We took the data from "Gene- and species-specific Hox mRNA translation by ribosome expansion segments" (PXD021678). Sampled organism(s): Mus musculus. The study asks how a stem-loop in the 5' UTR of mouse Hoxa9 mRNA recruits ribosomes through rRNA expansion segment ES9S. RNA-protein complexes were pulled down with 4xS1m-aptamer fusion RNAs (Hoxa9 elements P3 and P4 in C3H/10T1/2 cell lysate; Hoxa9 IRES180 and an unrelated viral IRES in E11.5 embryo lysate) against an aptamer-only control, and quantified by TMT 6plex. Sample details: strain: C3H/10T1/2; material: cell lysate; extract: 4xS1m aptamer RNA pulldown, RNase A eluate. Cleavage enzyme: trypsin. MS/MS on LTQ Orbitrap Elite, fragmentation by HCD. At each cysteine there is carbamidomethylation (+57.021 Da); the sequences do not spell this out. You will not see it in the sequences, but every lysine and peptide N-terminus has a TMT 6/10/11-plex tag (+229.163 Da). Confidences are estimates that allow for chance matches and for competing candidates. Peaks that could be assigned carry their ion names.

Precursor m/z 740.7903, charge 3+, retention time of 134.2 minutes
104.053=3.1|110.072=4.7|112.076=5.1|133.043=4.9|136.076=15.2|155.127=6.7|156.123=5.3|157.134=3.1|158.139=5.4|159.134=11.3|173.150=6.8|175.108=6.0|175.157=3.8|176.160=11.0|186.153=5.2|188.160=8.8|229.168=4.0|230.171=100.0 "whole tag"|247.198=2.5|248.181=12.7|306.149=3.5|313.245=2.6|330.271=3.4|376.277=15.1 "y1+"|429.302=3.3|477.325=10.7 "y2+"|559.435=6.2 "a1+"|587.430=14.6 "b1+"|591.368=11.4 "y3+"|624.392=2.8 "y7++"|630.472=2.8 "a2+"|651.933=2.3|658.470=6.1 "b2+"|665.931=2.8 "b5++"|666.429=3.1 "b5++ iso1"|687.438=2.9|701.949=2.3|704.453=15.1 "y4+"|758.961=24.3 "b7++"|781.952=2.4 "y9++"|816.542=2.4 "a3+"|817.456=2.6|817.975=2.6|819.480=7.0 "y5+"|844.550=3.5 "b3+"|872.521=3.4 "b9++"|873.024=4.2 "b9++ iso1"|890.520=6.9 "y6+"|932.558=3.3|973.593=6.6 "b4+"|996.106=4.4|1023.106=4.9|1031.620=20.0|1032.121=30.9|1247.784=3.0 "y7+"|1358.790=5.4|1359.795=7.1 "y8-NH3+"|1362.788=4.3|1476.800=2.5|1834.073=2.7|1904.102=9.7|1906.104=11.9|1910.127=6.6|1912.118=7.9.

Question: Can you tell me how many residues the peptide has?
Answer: 11 residues long.

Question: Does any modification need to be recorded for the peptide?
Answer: No, there is none to report.

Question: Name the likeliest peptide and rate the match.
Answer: {"KAWEKADINTK": 0.99}